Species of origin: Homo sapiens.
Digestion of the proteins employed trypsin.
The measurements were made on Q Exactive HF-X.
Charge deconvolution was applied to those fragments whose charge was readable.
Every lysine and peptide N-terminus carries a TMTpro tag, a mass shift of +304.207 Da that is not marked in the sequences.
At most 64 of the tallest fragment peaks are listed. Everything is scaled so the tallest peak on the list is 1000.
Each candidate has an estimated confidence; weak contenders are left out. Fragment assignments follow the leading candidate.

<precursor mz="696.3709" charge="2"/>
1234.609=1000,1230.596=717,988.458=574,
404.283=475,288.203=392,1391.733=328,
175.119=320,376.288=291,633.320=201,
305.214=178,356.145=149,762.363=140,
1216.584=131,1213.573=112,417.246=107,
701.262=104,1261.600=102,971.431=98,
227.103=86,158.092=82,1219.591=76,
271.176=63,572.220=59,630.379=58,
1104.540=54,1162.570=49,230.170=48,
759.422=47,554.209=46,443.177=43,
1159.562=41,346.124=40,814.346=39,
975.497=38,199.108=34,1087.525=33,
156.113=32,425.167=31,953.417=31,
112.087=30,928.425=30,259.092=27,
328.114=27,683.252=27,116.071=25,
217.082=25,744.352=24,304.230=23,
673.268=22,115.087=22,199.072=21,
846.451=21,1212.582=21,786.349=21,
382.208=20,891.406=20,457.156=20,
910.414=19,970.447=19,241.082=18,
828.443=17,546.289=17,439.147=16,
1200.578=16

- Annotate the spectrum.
  112.09: Imm-R-NH3
158.09: y1-NH3
175.12: y1
199.07: int. ES-H2O
199.11: int. PE-CO
217.08: int. ES
227.10: int. PE
241.08: int. EE-H2O
259.09: int. EE
271.18: y2-NH3
288.20: y2
305.21: intact tag
328.11: int. EES-H2O
346.12: int. EES
356.15: int. PEE
376.29: a1
404.28: b1
417.25: y3
443.18: int. PEES
546.29: y4
572.22: int. PEESE
630.38: b3
633.32: y5
701.26: int. PEESEE
744.35: y6-H2O
759.42: b4
762.36: y6
828.44: b5-H2O
846.45: b5
891.41: y7
970.45: y8-H2O
971.43: y8-NH3
975.50: b6
988.46: y8
1104.54: b7
1391.73: prec

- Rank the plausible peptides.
  VPEESEELR (99%)